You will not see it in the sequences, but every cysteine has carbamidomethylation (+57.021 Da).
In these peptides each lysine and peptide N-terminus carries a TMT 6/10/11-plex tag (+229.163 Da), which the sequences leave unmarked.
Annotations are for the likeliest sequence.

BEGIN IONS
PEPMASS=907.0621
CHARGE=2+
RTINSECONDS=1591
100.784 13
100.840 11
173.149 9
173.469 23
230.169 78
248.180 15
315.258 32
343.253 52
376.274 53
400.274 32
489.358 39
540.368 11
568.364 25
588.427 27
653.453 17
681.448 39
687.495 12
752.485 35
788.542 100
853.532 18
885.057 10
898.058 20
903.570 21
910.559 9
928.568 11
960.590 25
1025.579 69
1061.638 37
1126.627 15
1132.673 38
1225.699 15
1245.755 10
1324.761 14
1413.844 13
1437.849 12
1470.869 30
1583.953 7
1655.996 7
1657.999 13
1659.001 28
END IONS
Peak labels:
230.169,intact tag
315.258,a1
343.253,b1
376.274,y1
400.274,b2
489.358,y2
540.368,a4
568.364,b4
588.427,y3
653.453,a5
681.448,b5
687.495,y4
752.485,b6
788.542,y5
853.532,b7
898.058,precursor-H2O^2+
903.570,y6
910.559,b8
960.590,y7
1025.579,b9
1061.638,y8
1126.627,b10
1132.673,y9
1225.699,b11
1245.755,y10
1324.761,b12
1413.844,y12
1437.849,b13
1470.869,y13
Interpretation: IGPALATGN(+0.98)TVVLK - near certain
Molecular formula: C77[13C]8H147N17[15N]2O23; Calculated monoisotopic mass: 1812.1126 Da; Mass error: -1.6 ppm; Intensity explained: 86%; Backbone bonds with an ion: 12 of 13; Organism: Chaetomium thermophilum; Neutral mass: 1812.110 Da

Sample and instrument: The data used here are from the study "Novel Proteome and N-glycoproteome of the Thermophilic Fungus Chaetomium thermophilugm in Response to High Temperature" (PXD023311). Source species: Thermochaetoides thermophila. Proteolysis: trypsin. The mass spectrometer used was Q Exactive Plus, with HCD as the fragmentation method.